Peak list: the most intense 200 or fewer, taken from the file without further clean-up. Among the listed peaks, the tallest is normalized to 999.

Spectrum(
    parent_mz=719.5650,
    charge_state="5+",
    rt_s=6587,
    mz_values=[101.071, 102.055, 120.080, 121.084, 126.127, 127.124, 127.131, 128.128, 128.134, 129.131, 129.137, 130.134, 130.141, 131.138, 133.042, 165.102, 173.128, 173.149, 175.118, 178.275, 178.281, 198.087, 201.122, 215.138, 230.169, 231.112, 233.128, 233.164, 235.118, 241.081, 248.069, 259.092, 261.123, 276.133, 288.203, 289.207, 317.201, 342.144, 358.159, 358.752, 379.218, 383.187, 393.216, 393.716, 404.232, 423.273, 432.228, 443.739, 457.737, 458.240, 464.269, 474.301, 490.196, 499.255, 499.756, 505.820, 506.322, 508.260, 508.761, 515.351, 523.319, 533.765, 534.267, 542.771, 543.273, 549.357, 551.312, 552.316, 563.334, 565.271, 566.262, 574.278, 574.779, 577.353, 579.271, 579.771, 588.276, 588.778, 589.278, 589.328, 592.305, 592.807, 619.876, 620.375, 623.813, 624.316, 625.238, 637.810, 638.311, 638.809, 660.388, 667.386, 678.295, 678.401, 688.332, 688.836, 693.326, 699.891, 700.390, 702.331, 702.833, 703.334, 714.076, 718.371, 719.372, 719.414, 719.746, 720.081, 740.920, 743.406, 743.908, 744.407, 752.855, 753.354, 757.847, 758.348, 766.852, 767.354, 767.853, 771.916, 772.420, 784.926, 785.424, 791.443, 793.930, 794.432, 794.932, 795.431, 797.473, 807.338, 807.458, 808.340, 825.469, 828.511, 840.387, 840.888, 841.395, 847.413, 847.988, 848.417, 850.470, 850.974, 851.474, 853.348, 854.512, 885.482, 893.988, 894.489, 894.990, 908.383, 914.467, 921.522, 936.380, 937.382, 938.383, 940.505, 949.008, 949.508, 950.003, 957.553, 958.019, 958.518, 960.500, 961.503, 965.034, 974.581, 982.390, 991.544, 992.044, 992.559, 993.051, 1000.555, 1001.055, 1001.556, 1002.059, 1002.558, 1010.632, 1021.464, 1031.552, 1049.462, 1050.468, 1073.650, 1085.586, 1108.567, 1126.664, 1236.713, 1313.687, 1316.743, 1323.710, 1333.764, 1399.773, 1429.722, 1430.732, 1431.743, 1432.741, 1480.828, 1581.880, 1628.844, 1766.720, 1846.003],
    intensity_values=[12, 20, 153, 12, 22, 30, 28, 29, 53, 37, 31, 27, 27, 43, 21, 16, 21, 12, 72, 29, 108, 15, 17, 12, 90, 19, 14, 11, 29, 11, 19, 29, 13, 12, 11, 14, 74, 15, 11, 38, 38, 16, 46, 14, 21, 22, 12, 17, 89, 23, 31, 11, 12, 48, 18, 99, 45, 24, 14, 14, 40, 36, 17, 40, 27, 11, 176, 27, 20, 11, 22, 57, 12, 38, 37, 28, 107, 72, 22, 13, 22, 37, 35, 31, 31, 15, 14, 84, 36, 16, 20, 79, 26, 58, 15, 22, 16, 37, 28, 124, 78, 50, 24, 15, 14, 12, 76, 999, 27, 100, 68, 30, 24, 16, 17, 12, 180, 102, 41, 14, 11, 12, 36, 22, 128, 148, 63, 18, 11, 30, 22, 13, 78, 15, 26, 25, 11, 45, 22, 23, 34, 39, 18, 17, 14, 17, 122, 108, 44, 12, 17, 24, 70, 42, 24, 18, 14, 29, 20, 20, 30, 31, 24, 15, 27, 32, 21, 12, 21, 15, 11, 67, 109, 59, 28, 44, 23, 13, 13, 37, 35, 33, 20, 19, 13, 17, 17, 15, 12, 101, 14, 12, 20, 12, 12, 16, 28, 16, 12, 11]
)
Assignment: [TMT6plex]-SPHPHETC[Carbamidomethyl]VEEFQSLTSC[Carbamidomethyl]LDFK[TMT6plex]AFLR
P(correct): 0.99
Formula: C154[13C]8H247N39[15N]2O47S2; Error: +1.0 ppm; Intensity explained: 52%; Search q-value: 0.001; Measured neutral mass: 3592.789 Da; Residues whose order the peaks leave open: P2-H3, P4-H5, F21-F24
What each peak is:
ion	m/z
Imm-Q	101.07
Imm-E	102.06
Imm-F	120.08
Imm-F+i	121.08
reporter ion	126.13
reporter ion	127.12
reporter ion	127.13
reporter ion	128.13
reporter ion	128.13
reporter ion	129.13
reporter ion	129.14
reporter ion	130.13
reporter ion	130.14
reporter ion	131.14
Imm-C(cam)	133.04
int SL-CO	173.13
y1	175.12
int SL	201.12
int LT	215.14
intact tag	230.17
int PH	235.12
int EE-H2O	241.08
int SC[Carbamidomethyl]	248.07
int EE	259.09
int FQ	276.13
y2	288.20
a1	289.21
b1	317.20
int VEE	358.16
b5^2	393.22
b5^2+i	393.72
b6^2	457.74
b6^2+i	458.24
int ETC[Carbamidomethyl]V	490.20
b7-H2O^2	499.26
b7-H2O^2+i	499.76
y6^2	505.82
y6^2+i	506.32
b7^2	508.26
b7^2+i	508.76
a3	523.32
b3	551.31
b3+i	552.32
y7^2	563.33
b8-H2O^2	579.27
b8-H2O^2+i	579.77
b8^2	588.28
b8^2+i	588.78
b8^2+2i	589.28
y8^2	619.88
y8^2+i	620.38
int PHETC[Carbamidomethyl]	625.24
b9^2	637.81
b9^2+i	638.31
b9^2+2i	638.81
b10-H2O^2	693.33
y9^2	699.89
y9^2+i	700.39
b10^2	702.33
b10^2+i	702.83
b10^2+2i	703.33
y10^2	743.41
y10^2+i	743.91
y10^2+2i	744.41
b11-H2O^2	757.85
b11-H2O^2+i	758.35
b11^2	766.85
b11^2+i	767.35
b11^2+2i	767.85
y11-H2O^2	784.93
b5	785.42
y11^2	793.93
y11^2+i	794.43
y11^2+2i	794.93
y11^2+3i	795.43
b12^2	840.39
b12^2+i	840.89
b12^2+2i	841.40
y12^2	850.47
y12^2+i	850.97
y12^2+2i	851.47
y13-NH3^2	885.48
y13^2	893.99
y13^2+i	894.49
y13^2+2i	894.99
b6	914.47
y14-H2O^2	949.01
y14-NH3^2	949.51
y14-NH3^2+i	950.00
y14^2	958.02
y14^2+i	958.52
y6	1010.63
y15^2	1031.55

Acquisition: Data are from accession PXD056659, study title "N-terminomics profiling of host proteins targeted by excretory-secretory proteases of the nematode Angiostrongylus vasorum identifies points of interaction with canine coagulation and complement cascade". The study covers Canis lupus familiaris and Angiostrongylus vasorum. Sample details: material: serum; health: healthy; tmt channels: Angiostrongylus vasorum ESP-treated and PBS control, 5 dogs each; extract: post-polymer N-terminal peptides (TAILS). Digestion: trypsin. These are HCD spectra acquired on Orbitrap Fusion Lumos.